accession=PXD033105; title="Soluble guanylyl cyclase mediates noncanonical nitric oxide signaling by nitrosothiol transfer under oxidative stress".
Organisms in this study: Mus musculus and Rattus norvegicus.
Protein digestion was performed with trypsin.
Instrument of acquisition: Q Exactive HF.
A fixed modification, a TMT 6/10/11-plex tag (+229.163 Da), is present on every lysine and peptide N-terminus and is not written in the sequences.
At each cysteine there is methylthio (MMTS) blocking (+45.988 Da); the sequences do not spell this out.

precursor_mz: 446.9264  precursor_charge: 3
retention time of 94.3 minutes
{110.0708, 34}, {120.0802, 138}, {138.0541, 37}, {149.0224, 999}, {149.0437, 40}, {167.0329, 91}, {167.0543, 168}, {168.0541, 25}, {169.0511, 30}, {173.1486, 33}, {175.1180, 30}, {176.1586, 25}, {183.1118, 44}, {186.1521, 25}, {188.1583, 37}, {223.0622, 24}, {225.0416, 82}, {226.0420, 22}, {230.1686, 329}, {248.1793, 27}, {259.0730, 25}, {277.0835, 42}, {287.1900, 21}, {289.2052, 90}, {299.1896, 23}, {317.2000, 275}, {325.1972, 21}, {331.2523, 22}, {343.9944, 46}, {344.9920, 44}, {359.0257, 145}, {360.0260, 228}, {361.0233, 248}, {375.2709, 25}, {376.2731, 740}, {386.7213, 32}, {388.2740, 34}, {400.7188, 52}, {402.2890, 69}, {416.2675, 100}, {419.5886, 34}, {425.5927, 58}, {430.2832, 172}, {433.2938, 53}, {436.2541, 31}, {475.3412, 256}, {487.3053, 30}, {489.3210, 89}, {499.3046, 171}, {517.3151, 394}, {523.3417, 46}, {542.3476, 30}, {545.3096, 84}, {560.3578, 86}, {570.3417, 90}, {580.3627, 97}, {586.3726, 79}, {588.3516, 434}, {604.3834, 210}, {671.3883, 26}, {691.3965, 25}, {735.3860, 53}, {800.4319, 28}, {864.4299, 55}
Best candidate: SLSAM(+15.99)EVK
Confidence: high
PTMs: oxidation on M5; Formula: C52[13C]8H105N11[15N]2O18S; Theoretical neutral mass: 1337.7630 Da; Precursor mass error: -4.2 ppm; Explained intensity: 53%; Backbone bonds with an ion: 7 of 7; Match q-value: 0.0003; From protein: Alanine--tRNA ligase, cytoplasmic (Aars1, P50475); Position in protein: 773-780; Measured neutral mass: 1337.757 Da
Annotated peaks: intact tag at 230.1686; internal M(+15.99)E-H2O at 259.0730; internal M(+15.99)E at 277.0835; a1 at 289.2052; b1 at 317.2000; y1 at 376.2731; a2 at 402.2890; precursor-CH4SO^3+ at 425.5927; b2 at 430.2832; y2 at 475.3412; a3 at 489.3210; b3-H2O at 499.3046; b3 at 517.3151; a4 at 560.3578; b4-H2O at 570.3417; y3-H2O at 586.3726; b4 at 588.3516; y3 at 604.3834; b5-CH4SO at 671.3883; b5 at 735.3860; b6-CH4SO at 800.4319; b6 at 864.4299